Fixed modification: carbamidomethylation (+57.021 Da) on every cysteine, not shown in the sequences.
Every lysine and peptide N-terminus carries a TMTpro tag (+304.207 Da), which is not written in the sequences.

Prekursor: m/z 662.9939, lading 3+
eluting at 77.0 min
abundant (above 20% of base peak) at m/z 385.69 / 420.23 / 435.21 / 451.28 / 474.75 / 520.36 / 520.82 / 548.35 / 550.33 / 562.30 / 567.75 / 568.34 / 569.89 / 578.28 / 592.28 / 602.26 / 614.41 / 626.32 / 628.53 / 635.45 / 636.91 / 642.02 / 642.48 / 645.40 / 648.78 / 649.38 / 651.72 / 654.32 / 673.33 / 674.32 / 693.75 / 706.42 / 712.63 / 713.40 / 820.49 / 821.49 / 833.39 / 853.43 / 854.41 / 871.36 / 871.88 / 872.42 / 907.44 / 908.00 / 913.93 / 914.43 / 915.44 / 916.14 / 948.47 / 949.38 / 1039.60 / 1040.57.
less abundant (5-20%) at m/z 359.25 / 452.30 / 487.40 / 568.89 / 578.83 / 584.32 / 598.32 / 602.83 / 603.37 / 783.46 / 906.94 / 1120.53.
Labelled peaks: 359.25 (y3 +LAR), 487.40 (y4 +Q), 602.26 (y5 +D), 673.33 (y6 +A), 820.49 (y7 +M(+15.99)), 948.47 (y8 +Q), 474.75 (y8++), 567.75 (y9++ +W), 578.28 (b3 +TGD), 706.42 (b4 +Q), 853.43 (b5 +F), 1039.60 (b6 +W), 871.88 (b12++), 906.94 (b13++ +A), 648.78 (b8-H2O++), 435.21 (a2), 550.33 (a3), 584.32 (b7++ or y5-H2O), 821.49 (y7 M+1), 854.41 (b5 M+1), 949.38 (y8 M+1), 1040.57 (b6 M+1)
Match: TGDQFWQM(+15.99)ADQLAR
Conf.: confident, 99%
Precursor error: +0.4 ppm | Intensity explained: 39% | Backbone bonds with an ion: 11 of 13 | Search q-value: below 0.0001 | Organism: Streptomyces formicae | Neutral mass: 1985.960 Da | Stretches of unproven order: T1-D3

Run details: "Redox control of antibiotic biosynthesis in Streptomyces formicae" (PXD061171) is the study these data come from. Derived from Streptomyces formicae. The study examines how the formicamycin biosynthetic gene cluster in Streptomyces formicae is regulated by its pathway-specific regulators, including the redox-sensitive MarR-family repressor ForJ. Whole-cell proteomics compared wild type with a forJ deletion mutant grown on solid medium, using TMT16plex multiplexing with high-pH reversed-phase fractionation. Recorded for this sample: material: whole-cell biomass; medium: SFM agar; time: 5 days growth. Digested with trypsin. How were the spectra acquired? On Orbitrap Eclipse, using CID. Fragment tolerance: 0.5 m/z.